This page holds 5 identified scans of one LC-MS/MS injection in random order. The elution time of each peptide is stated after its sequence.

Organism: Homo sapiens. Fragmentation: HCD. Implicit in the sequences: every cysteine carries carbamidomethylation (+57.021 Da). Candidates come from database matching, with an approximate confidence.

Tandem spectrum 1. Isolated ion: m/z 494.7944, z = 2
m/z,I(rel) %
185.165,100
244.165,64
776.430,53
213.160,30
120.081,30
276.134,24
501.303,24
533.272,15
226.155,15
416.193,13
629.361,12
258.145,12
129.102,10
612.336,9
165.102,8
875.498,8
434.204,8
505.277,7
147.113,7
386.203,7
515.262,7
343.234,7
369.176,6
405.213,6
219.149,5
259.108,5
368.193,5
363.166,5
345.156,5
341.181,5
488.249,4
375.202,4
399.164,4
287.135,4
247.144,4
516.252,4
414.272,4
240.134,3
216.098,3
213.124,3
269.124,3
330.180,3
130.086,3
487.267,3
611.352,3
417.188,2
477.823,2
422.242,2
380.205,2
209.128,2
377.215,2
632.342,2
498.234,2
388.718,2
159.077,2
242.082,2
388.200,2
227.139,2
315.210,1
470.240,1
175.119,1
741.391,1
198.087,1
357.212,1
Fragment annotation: 147.113 -> y1, 244.165 -> y2, 343.234 -> y3, 414.272 -> y4, 501.303 -> y5, 629.361 -> y6, 776.430 -> y7, 388.718 -> y7++, 875.498 -> y8, 213.160 -> b2, 129.102 -> y1-H2O, 130.086 -> y1-NH3, 226.155 -> y2-H2O, 227.139 -> y2-NH3, 611.352 -> y6-H2O, 612.336 -> y6-NH3, 380.205 -> y7-NH3++, 185.165 -> a2, 159.077 -> internal-SA, 198.087 -> internal-QS-H2O, 216.098 -> internal-QS, 219.149 -> internal-VF-CO, 240.134 -> internal-SAV-H2O, 247.144 -> internal-VF, 258.145 -> internal-SAV, 269.124 -> internal-QSA-H2O, 276.134 -> internal-FQ, 287.135 -> internal-QSA, 345.156 -> internal-FQS-H2O, 363.166 -> internal-FQS, 375.202 -> internal-VFQ, 386.203 -> internal-QSAV, 434.204 -> internal-FQSA, 120.081 -> imm. F
Possible peptides:
1) IVFQSAVPK, probability 99%
Elution time: 36.7 minutes

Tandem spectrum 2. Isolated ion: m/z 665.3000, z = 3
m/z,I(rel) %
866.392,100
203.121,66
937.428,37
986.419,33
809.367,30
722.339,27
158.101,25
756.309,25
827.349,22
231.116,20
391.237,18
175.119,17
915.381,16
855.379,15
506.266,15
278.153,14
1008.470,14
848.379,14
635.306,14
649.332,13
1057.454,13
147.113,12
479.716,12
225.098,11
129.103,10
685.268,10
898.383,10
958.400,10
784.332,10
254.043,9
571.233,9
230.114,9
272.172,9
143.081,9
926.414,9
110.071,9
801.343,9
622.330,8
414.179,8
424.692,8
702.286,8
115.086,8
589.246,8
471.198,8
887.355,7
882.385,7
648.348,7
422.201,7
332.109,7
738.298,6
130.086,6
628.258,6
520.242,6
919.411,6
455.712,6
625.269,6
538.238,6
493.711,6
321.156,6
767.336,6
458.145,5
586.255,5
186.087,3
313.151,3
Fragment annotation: 147.113 -> y1, 278.153 -> y2, 391.237 -> y3, 506.266 -> y4, 635.306 -> y5, 722.339 -> y6, 809.367 -> y7, 866.392 -> y8, 937.428 -> y9, 1008.470 -> y10, 882.385 -> y18++, 231.116 -> b2, 801.343 -> b7, 915.381 -> b9, 986.419 -> b10, 493.711 -> b10++, 1057.454 -> b11, 129.103 -> y1-H2O, 130.086 -> y1-NH3, 848.379 -> y8-H2O, 424.692 -> y8-H2O++, 919.411 -> y9-H2O, 628.258 -> b14-NH3++, 203.121 -> a2, 115.086 -> internal-AA-CO, 143.081 -> internal-AA, 186.087 -> internal-QG, 225.098 -> internal-SH, 332.109 -> internal-SED, 110.071 -> imm. H
Possible peptides:
1) MVMSHSQGGAAAGSSEDLMK, probability 99%
Elution time: 31.5 minutes

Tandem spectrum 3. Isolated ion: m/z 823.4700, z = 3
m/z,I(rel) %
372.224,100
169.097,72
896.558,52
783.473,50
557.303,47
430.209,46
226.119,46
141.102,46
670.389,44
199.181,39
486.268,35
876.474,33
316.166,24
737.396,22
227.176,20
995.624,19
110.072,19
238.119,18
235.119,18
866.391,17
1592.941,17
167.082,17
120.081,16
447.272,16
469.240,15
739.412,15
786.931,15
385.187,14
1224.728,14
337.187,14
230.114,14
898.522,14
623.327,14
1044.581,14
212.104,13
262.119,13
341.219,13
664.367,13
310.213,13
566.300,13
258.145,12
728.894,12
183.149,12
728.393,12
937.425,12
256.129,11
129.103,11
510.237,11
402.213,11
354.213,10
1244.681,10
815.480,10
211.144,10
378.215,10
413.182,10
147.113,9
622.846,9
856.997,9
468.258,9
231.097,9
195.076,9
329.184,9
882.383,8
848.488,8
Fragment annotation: 147.113 -> y1, 372.224 -> y3, 486.268 -> y4, 557.303 -> y5, 670.389 -> y6, 783.473 -> y7, 896.558 -> y8, 995.624 -> y9, 1224.728 -> y11, 1592.941 -> y15, 169.097 -> b2, 316.166 -> b3, 430.209 -> b4, 739.412 -> b7, 876.474 -> b8, 566.300 -> b11++, 1244.681 -> b12, 622.846 -> b12++, 737.396 -> b14++, 786.931 -> b15++, 129.103 -> y1-H2O, 258.145 -> y2-NH3, 354.213 -> y3-H2O, 468.258 -> y4-H2O, 469.240 -> y4-NH3, 856.997 -> y16-NH3++, 413.182 -> b4-NH3, 510.237 -> b5-NH3, 664.367 -> b13-H2O++, 728.393 -> b14-H2O++, 141.102 -> a2, 402.213 -> a4, 183.149 -> internal-PI-CO, 199.181 -> internal-LL-CO, 211.144 -> internal-PI, 212.104 -> internal-NP, 226.119 -> internal-PQ, 227.176 -> internal-LL, 230.114 -> internal-TQ, 235.119 -> internal-HP, 238.119 -> internal-PSA-H2O, 256.129 -> internal-PSA, 262.119 -> internal-FN, 310.213 -> internal-PIV, 329.184 -> internal-TQV, 341.219 -> internal-QVL, 447.272 -> internal-PIVH, 110.072 -> imm. H, 120.081 -> imm. F, 728.894 -> b14-H2O++ isotope
Possible peptides:
1) PAFNPIVHPSAITQVLLLANPQK, probability 99%
Elution time: 63.4 minutes

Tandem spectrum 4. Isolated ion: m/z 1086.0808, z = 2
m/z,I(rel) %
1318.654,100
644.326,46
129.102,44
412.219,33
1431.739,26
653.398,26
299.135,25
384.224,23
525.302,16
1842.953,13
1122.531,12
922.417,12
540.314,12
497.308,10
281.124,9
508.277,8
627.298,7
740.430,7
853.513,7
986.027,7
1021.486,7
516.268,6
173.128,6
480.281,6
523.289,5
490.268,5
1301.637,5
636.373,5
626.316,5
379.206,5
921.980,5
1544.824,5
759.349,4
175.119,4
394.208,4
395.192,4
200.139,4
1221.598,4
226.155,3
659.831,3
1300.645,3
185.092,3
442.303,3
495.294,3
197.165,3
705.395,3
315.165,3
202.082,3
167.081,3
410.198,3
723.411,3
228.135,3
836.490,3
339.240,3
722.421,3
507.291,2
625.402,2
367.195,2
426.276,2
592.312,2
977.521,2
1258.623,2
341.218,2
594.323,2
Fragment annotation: 175.119 -> y1, 379.206 -> y3, 516.268 -> y4, 644.326 -> y5, 759.349 -> y6, 922.417 -> y7, 1021.486 -> y8, 1122.531 -> y9, 1221.598 -> y10, 1318.654 -> y11, 659.831 -> y11++, 1431.739 -> y12, 1544.824 -> y13, 1842.953 -> y16, 921.980 -> y16++, 986.027 -> y17++, 426.276 -> b4, 740.430 -> b7, 853.513 -> b8, 627.298 -> y5-NH3, 1300.645 -> y11-H2O, 1301.637 -> y11-NH3, 977.521 -> y17-NH3++, 495.294 -> b5-H2O, 722.421 -> b7-H2O, 723.411 -> b7-NH3, 836.490 -> b8-NH3, 173.128 -> a2, 167.081 -> internal-PS-H2O, 185.092 -> internal-PS, 200.139 -> internal-NI-CO, 202.082 -> internal-SN, 226.155 -> internal-KP, 228.135 -> internal-NI, 281.124 -> internal-PSN-H2O, 299.135 -> internal-PSN, 315.165 -> internal-SNI, 339.240 -> internal-IKP, 341.218 -> internal-NIL, 412.219 -> internal-PSNI, 525.302 -> internal-PSNIL
Possible peptides:
1) SIKPSNILPVTVYDQHGFR, probability 99%
Elution time: 45.1 minutes

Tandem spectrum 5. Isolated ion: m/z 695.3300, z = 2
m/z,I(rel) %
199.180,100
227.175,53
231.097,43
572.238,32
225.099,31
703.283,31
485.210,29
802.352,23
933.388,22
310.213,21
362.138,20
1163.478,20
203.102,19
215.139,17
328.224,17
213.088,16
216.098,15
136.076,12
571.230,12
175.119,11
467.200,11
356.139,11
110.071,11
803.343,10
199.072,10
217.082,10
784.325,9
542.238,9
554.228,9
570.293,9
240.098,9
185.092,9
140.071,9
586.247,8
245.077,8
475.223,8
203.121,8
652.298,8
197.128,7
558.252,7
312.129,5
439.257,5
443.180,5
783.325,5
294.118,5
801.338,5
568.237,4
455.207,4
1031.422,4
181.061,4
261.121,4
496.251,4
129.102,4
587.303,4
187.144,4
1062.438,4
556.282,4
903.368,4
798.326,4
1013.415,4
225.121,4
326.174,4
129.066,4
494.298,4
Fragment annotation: 261.121 -> y3, 485.210 -> y5, 572.238 -> y6, 703.283 -> y7, 802.352 -> y8, 933.388 -> y9, 467.200 -> y9++, 1062.438 -> y10, 1163.478 -> y11, 227.175 -> b2, 328.224 -> b3, 554.228 -> y6-H2O, 310.213 -> b3-H2O, 439.257 -> b4-H2O, 570.293 -> b5-H2O, 199.180 -> a2, 187.144 -> internal-LT-CO, 197.128 -> internal-LT-H2O, 203.102 -> internal-TE-CO, 213.088 -> internal-TE-H2O, 215.139 -> internal-LT, 216.098 -> internal-SQ, 225.099 -> internal-SH, 231.097 -> internal-TE, 294.118 -> internal-SHS-H2O, 312.129 -> internal-SHS, 356.139 -> internal-MSH, 362.138 -> internal-TEM, 455.207 -> internal-VMSH, 475.223 -> internal-LTEM, 110.071 -> imm. H
Possible peptides:
1) LLTEMVMSHSQGG, probability 99%
Elution time: 39.6 minutes